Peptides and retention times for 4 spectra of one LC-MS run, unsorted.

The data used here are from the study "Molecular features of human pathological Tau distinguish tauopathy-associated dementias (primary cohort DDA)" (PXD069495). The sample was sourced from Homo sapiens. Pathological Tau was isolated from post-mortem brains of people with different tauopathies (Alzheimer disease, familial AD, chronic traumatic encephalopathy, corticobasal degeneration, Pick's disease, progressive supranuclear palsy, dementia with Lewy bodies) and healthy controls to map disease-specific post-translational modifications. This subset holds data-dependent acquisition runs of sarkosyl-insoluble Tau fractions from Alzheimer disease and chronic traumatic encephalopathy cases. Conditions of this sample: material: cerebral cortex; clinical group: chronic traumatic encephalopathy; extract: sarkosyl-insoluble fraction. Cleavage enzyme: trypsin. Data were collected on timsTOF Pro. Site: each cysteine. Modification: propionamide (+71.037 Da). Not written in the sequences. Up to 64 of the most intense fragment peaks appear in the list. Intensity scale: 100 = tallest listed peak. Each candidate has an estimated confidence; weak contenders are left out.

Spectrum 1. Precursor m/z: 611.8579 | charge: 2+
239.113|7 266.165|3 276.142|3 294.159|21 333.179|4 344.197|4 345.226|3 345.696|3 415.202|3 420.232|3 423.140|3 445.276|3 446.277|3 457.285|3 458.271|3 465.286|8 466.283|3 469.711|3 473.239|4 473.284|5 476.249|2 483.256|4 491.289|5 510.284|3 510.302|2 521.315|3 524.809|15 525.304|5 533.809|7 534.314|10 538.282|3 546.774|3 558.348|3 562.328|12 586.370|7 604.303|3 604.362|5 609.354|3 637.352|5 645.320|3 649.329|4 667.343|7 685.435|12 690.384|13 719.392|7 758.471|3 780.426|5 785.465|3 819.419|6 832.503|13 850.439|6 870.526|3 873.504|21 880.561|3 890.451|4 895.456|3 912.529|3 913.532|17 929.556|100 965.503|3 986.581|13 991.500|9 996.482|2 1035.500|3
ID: VGHPFVIQLGR [very strong, 99%]
Fragment annotation: 266.165 -> a3; 276.142 -> b3-H2O; 294.159 -> b3; 344.197 -> PFV internal; 345.226 -> y3; 457.285 -> PFVI internal; 465.286 -> y8++; 473.284 -> y4; 510.284 -> a5; 524.809 -> b10++; 525.304 -> y9-NH3++; 533.809 -> y9++; 538.282 -> b5; 562.328 -> y10++; 586.370 -> y5; 609.354 -> a6; 637.352 -> b6; 685.435 -> y6; 832.503 -> y7; 912.529 -> y8-NH3; 929.556 -> y8
tR = 48.7 min

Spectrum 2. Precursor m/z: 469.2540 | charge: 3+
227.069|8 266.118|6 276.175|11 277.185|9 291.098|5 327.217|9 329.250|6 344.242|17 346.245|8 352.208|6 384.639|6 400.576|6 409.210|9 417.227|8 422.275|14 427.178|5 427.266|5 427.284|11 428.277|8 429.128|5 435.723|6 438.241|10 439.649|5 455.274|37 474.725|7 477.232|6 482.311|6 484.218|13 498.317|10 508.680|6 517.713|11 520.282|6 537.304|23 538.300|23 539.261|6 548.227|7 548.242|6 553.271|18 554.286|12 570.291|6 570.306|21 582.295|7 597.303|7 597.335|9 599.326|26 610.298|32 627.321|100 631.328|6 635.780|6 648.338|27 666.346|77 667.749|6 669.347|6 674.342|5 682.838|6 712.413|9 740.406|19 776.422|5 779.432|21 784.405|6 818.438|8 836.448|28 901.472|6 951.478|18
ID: RLGQN(+0.98)GIEDFKK [very strong, 99%]
Fragment annotation: 327.217 -> b3; 422.275 -> y3; 438.241 -> b4-NH3; 455.274 -> b4; 520.282 -> y4-NH3; 537.304 -> y4; 553.271 -> b5-NH3; 570.306 -> b5; 599.326 -> a6; 610.298 -> b6-NH3; 627.321 -> b6; 648.338 -> y5-H2O; 666.346 -> y5; 712.413 -> a7; 740.406 -> b7; 779.432 -> y6; 818.438 -> y7-H2O; 836.448 -> y7; 951.478 -> y8
tR = 27.2 min

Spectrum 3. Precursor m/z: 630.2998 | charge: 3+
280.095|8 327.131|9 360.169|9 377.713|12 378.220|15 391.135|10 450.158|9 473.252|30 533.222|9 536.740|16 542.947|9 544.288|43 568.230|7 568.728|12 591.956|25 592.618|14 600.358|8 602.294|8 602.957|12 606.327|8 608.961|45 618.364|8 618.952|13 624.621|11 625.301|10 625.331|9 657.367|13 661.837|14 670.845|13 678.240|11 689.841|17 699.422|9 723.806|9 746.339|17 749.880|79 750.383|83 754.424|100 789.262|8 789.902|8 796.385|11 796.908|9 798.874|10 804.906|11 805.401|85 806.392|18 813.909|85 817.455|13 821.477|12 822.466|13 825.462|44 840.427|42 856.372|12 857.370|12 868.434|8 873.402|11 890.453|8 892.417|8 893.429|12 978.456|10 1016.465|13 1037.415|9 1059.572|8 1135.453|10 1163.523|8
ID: DM(+15.99)QGTEEEKAPLALFGH [very strong, 99%]
Fragment annotation: 327.131 -> b3-CH4SO; 360.169 -> y3; 377.713 -> y7++; 391.135 -> b3; 473.252 -> y4; 544.288 -> y5; 568.230 -> b10++; 591.956 -> y16+++; 606.327 -> y11++; 608.961 -> precursor-CH4SO+++; 624.621 -> precursor-NH3+++; 657.367 -> y6; 661.837 -> y12-H2O++; 670.845 -> y12++; 678.240 -> b6; 749.880 -> y14++; 750.383 -> y14++ isotope; 754.424 -> y7; 789.262 -> b7-H2O; 804.906 -> y15-H2O++; 805.401 -> y15-NH3++; 813.909 -> y15++; 825.462 -> y8; 1135.453 -> b10
tR = 61.7 min

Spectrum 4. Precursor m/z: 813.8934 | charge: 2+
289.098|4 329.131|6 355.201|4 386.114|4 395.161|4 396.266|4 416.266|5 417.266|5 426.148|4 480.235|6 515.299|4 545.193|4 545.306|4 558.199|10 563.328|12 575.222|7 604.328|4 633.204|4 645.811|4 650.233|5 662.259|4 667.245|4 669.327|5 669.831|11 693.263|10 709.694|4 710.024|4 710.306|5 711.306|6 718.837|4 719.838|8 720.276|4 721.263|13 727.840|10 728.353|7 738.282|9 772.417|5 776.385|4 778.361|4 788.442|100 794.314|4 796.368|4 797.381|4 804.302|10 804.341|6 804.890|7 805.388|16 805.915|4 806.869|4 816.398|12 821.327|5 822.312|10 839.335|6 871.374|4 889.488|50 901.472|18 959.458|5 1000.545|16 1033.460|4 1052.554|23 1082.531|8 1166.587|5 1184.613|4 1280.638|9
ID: ATCNNYTPQFQLR [very strong, 99%]
Fragment annotation: 289.098 -> CN internal; 329.131 -> b3-H2O; 416.266 -> y3; 558.199 -> b5-NH3; 563.328 -> y4; 575.222 -> b5; 718.837 -> y11-H2O++; 720.276 -> b6-H2O; 721.263 -> b6-NH3; 727.840 -> y11++; 738.282 -> b6; 778.361 -> y12++; 788.442 -> y6; 804.890 -> precursor-H2O++; 805.388 -> precursor-NH3++; 821.327 -> b7-H2O; 822.312 -> b7-NH3; 839.335 -> b7; 889.488 -> y7; 1052.554 -> y8; 1166.587 -> y9; 1280.638 -> y10
tR = 50.0 min